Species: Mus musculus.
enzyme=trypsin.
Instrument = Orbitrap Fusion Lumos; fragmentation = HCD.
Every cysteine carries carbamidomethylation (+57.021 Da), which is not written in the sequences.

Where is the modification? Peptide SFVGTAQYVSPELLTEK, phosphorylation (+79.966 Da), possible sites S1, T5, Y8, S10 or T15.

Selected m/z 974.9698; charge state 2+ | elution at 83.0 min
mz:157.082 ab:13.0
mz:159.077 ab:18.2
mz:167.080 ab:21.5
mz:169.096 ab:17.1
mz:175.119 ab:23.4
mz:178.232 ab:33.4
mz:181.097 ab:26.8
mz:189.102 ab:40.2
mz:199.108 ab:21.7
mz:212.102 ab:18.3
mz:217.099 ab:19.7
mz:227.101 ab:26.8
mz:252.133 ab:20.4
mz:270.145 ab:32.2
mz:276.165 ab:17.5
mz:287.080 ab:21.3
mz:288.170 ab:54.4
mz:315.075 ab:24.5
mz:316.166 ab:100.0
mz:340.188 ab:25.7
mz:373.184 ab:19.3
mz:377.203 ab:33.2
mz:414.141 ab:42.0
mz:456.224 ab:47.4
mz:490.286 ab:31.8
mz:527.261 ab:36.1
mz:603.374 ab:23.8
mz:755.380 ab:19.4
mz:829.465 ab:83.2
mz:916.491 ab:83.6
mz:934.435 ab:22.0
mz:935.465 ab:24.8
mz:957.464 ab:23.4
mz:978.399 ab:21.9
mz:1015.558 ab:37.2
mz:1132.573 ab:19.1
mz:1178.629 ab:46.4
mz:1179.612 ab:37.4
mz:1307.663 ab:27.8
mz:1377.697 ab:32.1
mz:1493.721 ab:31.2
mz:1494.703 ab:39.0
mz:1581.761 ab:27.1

S1 fits b2 at 315.075 and b3 at 414.141; the alternative, T5, fails to. There is a fit between b2 at 315.075, b3 at 414.141 and y10 at 1178.629 and S1, and none between b2 at 315.075, b3 at 414.141 and y10 at 1178.629 and Y8. The assignment to S1 agrees with b3 at 414.141, y8 at 916.491 and y10 at 1178.629, while the assignment to S10 does not. Position of the modification: S1. Written out: S[Phospho]FVGTAQYVSPELLTEK.

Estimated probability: 99%
Peak assignments: int(GT) at 159.08, int(PE-28) at 199.11, b2-98 at 217.10, int(PE) at 227.10, a2 at 287.08, b2 at 315.08, b3-98 at 316.17, int(PEL) at 340.19, b4-98 at 373.18, y3 at 377.20, b3 at 414.14, y4 at 490.29, y5 at 603.37, y7 at 829.47, y8 at 916.49, b9-98 at 935.47, y9 at 1015.56, y10 at 1178.63